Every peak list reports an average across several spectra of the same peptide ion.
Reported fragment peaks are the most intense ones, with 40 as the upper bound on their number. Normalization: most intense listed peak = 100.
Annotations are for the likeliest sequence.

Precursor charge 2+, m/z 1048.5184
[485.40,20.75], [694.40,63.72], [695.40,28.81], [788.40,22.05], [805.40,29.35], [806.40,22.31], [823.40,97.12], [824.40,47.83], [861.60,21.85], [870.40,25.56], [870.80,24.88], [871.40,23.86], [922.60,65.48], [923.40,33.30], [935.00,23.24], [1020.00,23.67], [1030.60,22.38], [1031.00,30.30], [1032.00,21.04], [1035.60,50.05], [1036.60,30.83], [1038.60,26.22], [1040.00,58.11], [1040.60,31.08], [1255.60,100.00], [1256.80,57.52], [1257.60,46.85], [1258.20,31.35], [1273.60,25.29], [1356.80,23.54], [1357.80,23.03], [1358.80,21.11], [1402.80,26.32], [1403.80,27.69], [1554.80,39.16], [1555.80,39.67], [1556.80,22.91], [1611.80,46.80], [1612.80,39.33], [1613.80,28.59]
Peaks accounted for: 485.40 = b5, 694.40 = y6, 695.40 = y6 isotope, 805.40 = y7-H2O, 823.40 = y7, 824.40 = y7 isotope, 861.60 = y16-H2O 2+, 870.80 = y16 2+, 922.60 = y8, 923.40 = y8 isotope, 935.00 = y17 2+, 1035.60 = y9, 1036.60 = y9 isotope, 1040.00 = prec-H2O 2+, 1255.60 = y11, 1273.60 = b13, 1356.80 = y12, 1357.80 = y12 isotope, 1402.80 = b14, 1403.80 = b14 isotope, 1554.80 = y14, 1555.80 = y14 isotope, 1611.80 = y15, 1612.80 = y15 isotope
Hits: {"AGVEQGPTTGYLVESQQFGK": "99%"}
Chemical formula: C92H142N24O32
Monoisotopic mass: 2095.0222 Da
Intensity explained: 68%
Cleavages seen: 10 of 19

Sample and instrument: The biological source of the sample is Danio rerio. Dissociation method: CID. Fragment tolerance: 0.5 m/z.